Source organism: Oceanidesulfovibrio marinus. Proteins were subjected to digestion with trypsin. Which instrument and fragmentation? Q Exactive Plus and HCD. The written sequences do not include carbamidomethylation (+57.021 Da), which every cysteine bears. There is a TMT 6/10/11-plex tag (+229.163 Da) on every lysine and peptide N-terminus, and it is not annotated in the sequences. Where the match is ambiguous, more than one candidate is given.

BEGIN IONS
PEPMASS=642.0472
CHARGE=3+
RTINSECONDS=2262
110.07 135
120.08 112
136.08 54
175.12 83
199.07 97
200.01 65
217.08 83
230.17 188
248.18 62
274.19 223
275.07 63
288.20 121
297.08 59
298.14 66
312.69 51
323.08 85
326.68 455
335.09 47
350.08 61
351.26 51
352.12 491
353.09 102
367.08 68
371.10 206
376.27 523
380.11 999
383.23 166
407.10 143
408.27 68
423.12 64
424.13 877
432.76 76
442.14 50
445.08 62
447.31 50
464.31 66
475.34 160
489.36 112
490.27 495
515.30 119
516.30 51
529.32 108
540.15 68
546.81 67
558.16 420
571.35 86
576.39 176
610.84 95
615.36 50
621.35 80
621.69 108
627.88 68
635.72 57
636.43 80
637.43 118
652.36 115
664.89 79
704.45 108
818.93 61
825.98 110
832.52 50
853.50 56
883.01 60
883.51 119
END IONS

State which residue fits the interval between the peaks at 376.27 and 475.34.
The match is valine (V): gap 99.07, residue mass 99.07.

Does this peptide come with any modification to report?
Yes, this peptide has deamidation on N1.

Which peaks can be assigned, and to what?
376.27 y1, 490.27 b7^2, 326.68 b4^2, 230.17 cleaved tag, 576.39 y3, 383.23 b5^2, 475.34 y2, 110.07 immonium H, 515.30 b3, 652.36 b4, 704.45 y4, 610.84 b9^2, 432.76 b6^2, 627.88 y9-18^2, 546.81 b8^2

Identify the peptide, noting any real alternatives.
* N[+0.9840]GIHIVDLQQTVK (0.95)

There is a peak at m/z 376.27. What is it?
The annotation at m/z 376.27 is y1, which stands for the last residue (K), charge 1+.